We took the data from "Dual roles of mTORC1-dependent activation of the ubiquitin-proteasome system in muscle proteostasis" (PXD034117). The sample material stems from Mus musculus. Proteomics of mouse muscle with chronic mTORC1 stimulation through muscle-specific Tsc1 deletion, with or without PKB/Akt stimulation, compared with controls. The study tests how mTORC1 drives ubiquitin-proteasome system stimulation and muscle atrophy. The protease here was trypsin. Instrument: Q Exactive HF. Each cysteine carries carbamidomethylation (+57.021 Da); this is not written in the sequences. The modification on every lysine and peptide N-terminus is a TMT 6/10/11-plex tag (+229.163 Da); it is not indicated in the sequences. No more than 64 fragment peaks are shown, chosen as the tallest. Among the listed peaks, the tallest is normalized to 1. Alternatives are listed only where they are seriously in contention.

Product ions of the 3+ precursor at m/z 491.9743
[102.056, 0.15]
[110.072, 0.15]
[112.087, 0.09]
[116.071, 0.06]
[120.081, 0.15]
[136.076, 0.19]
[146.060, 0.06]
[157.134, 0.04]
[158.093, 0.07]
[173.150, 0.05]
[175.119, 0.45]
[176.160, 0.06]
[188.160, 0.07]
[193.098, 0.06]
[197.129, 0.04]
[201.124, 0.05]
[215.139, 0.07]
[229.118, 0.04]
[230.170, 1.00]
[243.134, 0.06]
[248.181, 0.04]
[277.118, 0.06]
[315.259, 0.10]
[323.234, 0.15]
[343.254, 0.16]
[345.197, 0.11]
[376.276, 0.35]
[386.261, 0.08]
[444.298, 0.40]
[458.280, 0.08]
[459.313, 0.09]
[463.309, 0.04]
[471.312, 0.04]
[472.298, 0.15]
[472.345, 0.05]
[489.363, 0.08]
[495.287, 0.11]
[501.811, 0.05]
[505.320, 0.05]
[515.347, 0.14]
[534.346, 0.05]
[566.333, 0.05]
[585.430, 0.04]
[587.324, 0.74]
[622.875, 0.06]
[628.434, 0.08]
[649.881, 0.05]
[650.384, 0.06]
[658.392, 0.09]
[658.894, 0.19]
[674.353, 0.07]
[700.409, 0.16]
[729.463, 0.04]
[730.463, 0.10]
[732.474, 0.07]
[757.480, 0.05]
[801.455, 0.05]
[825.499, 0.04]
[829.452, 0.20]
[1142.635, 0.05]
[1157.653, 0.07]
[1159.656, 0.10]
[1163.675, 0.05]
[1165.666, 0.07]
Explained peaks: y1 = 175.119, y3++ = 323.234, y5++ = 444.298, y6++ = 501.811, y7++ = 566.333, b1 = 343.254, b2 = 472.298, b3 = 587.324, b4 = 700.409, b5 = 829.452, y1-NH3 = 158.093, y2-NH3 = 515.347, y3-NH3 = 628.434, y4-NH3 = 757.480, a1 = 315.259, a5 = 801.455, E immonium = 102.056, R-NH3 immonium = 112.087, intact tag = 230.170
Proposed peptide: LEDLELKR
Posterior probability: 99%
Modifications: only the fixed ones | Molecular formula: C60[13C]8H118N14[15N]2O19 | Calculated mass: 1472.8968 Da | Precursor mass error: +2.9 ppm | Explained intensity: 54% | Bond coverage: 6 of 7